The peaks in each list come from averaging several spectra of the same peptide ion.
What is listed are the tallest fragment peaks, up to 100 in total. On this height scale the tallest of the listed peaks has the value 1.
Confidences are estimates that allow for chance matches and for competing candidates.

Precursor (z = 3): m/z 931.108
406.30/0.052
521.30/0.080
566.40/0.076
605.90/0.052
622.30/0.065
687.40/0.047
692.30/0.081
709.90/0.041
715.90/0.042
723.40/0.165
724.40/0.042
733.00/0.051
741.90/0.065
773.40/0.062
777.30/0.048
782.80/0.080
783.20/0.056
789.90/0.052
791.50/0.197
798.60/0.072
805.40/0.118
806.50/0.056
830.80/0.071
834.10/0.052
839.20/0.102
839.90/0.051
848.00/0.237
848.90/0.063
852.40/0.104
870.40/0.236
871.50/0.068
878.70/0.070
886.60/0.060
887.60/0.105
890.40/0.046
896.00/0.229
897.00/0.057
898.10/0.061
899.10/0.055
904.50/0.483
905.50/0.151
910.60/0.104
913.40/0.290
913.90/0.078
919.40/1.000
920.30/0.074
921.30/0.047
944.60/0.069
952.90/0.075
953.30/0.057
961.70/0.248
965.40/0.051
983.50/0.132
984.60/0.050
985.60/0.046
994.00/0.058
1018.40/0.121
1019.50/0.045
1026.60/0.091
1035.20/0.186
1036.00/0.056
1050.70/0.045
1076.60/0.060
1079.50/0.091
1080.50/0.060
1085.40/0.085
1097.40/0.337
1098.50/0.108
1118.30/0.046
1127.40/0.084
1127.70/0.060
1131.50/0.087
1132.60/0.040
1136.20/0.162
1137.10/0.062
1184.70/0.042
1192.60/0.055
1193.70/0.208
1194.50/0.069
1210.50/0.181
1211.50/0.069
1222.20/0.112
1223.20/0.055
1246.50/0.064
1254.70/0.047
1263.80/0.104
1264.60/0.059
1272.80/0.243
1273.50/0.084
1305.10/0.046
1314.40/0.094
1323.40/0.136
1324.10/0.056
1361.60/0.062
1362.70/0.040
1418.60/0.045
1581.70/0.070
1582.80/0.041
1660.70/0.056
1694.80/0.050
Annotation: 406.30 = y4 | 521.30 = y5 +D | 622.30 = y6 +T | 723.40 = y7 +T | 870.40 = y8 +M[Oxidation] | 983.50 = y9 +L | 1097.40 = y10 +N | 1210.50 = y11 +L | 687.40 = y12++ +Y | 715.90 = y13++ +G | 773.40 = y14++ +D | 1660.70 = y15 +D | 830.80 = y15++ | 887.60 = y16++ +I | 944.60 = y17++ +N | 994.00 = y18++ +V | 1050.70 = y19++ +L | 692.30 = b5 | 805.40 = b6 +L | 904.50 = b7 +V | 1018.40 = b8 +N | 1131.50 = b9 +I | 566.40 = b9++ | 1361.60 = b11 +DD | 1418.60 = b12 +G | 709.90 = b12++ | 1581.70 = b13 +Y | 791.50 = b13++ | 1694.80 = b14 +L | 848.00 = b14++ | 961.70 = b16++ +NL | 1035.20 = b17++ +M[Oxidation] | 1085.40 = b18++ +T | 1136.20 = b19++ +T | 1193.70 = b20++ +D | 1222.20 = b21++ +G | 1272.80 = b22++ +T | 1323.40 = b23++ +T | 852.40 = y8-H2O | 1079.50 = y10-H2O | 1192.60 = y11-H2O | 896.00 = b15-H2O++ | 1263.80 = b22-H2O++ | 724.40 = y7 isotope | 806.50 = b6 isotope | 871.50 = y8 isotope | 905.50 = b7 isotope | 984.60 = y9 isotope | 1019.50 = b8 isotope | 1098.50 = y10 isotope | 1132.60 = b9 isotope | 1211.50 = y11 isotope | 1362.70 = b11 isotope | 1582.80 = b13 isotope
Ranking:
  RDEYQLVNIDDGYLNLM[Oxidation]TTDGTTK (confidence 0.99)
Modified residues: oxidation on M17
Elemental formula: C118H187N31O45S
Explained intensity: 60%
Backbone bonds with an ion: 19 of 23
Stretches of unproven order: R1-Q5

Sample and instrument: The sample was prepared from Schizosaccharomyces pombe. Fragmentation = CID. Fragments were measured at unit resolution, so match them within 0.5 m/z.